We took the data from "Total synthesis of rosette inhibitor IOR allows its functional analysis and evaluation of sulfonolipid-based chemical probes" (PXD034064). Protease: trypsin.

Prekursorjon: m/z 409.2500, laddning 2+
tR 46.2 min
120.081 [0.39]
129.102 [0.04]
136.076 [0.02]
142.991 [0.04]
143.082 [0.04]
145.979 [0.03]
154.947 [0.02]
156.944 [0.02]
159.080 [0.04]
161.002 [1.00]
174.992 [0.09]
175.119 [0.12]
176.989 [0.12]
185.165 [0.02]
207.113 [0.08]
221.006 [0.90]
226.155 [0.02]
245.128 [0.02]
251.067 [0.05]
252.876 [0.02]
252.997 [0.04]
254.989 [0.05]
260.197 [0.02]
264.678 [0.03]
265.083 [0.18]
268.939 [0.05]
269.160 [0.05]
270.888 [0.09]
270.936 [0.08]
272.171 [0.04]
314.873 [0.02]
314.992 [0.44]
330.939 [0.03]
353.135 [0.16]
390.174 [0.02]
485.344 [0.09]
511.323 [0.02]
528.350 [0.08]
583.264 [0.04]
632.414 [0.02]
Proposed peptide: AAFPK[Carbamyl]LK
Confidence in the match: 25%
Ion assignments:
120.081 imm(F)
129.102 y1-18
143.082 b2
260.197 y2
264.678 y4^2
511.323 y4-17
528.350 y4